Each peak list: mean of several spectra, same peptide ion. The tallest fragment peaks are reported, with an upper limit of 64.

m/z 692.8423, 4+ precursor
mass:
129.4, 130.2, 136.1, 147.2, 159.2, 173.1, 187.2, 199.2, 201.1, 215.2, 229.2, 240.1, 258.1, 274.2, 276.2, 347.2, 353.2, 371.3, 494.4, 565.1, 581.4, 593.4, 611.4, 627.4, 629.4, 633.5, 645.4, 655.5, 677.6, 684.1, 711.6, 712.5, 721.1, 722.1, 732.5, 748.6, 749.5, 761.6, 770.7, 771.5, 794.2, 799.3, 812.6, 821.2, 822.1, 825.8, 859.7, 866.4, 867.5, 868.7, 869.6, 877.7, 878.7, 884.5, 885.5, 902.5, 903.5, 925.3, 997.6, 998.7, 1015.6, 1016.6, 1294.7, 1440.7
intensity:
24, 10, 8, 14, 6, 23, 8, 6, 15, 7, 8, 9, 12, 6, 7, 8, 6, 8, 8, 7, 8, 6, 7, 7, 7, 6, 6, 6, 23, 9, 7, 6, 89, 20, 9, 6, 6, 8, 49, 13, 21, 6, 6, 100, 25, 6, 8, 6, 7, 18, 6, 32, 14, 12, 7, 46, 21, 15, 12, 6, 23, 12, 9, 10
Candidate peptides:
1. EKLEESADILTVSTEQERESFAEK, firm, 99%
Formula: C117H190N30O47; Calculated monoisotopic mass: 2767.3400 Da; Share of listed intensity explained: 62%; Cleavages seen: 14 of 23; Residues whose order the peaks leave open: E1-L3, S6-D8, T14-E17, R18-E19
What each peak is:
- y1, 147.2
- b2-H2O, 240.1
- b2 or y2-H2O, 258.1
- y2, 276.2
- y3, 347.2
- b3-H2O, 353.2
- b3, 371.3
- y4, 494.4
- y5, 581.4
- b5-H2O, 611.4
- b5, 629.4
- y11++, 677.6
- y12++, 721.1
- y13-H2O++, 761.6
- y13++, 770.7
- y14++, 821.2
- y7, 866.4
- y15-H2O++, 868.7
- y15++, 877.7
- b8-H2O, 884.5
- b8, 902.5
- b8 13C, 903.5
- y16-H2O++, 925.3
- b9-H2O, 997.6
- b9-H2O 13C, 998.7
- b9, 1015.6
- b9 13C, 1016.6
- y12, 1440.7

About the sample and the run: The sample material stems from Zea mays. Fragmentation used: HCD. Fragments were measured at unit resolution, so match them within 0.5 m/z.